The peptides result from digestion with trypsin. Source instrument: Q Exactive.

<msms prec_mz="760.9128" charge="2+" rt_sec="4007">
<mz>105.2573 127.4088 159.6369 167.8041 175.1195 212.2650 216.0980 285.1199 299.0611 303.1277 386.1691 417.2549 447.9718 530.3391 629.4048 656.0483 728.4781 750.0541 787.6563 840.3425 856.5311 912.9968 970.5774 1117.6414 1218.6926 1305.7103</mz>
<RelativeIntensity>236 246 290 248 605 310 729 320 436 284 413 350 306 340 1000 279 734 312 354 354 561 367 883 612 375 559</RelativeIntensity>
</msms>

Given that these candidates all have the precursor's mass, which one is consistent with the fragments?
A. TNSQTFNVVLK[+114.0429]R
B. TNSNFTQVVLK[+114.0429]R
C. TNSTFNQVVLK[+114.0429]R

Answer: C
b and y ions matched: 9 for A, 10 for B and 12 for C.

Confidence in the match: confident
Annotation: 175.1195 = y1 | 216.0980 = b2 | 285.1199 = b3-H2O | 303.1277 = b3 | 386.1691 = b4-H2O | 417.2549 = y2 | 530.3391 = y3 | 629.4048 = y4 | 728.4781 = y5 | 856.5311 = y6 | 970.5774 = y7 | 1117.6414 = y8 | 1218.6926 = y9 | 1305.7103 = y10